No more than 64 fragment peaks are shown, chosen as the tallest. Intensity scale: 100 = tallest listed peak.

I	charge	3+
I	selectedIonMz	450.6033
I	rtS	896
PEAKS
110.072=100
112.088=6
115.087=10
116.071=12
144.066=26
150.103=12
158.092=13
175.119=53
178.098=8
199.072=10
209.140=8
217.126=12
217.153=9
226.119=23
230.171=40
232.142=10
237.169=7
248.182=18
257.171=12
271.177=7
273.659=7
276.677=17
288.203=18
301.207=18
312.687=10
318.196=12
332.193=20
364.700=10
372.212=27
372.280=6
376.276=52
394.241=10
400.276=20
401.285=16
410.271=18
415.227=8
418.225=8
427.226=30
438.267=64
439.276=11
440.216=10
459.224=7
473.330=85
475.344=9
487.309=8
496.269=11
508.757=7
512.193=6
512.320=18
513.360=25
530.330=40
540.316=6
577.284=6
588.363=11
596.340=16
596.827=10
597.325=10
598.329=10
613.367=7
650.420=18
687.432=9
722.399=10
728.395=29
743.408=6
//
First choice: (+229.16)-AHPQVDPK(+229.16), very strong, 99%
Mods: a TMT 6/10/11-plex tag on the N-terminus and a TMT 6/10/11-plex tag on K8
Calculated mass: 1348.7869 Da
Precursor mass error: +0.9 ppm
Matched intensity: 38%
Cleavages seen: 6 of 7
Protein: Heparan sulfate glucosamine 3-O-sulfotransferase 1 (Hs3st1, Q9ESG5)
Residues: 277-284
Taxon: Rattus norvegicus
Peak assignments: 110.072 -> imm(H) | 473.330 -> y2 | 438.267 -> b2 | 376.276 -> y1 | 230.171 -> cleaved tag | 332.193 -> b4 2+ | 410.271 -> a2 | 301.207 -> b1 | 588.363 -> y3 | 440.216 -> int(PQVD) | 687.432 -> y4 | 237.169 -> y2 2+

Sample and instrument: Source species: Rattus norvegicus. Enzymatic digestion was performed using trypsin. Acquisition details: instrument Q Exactive HF, fragmentation HCD.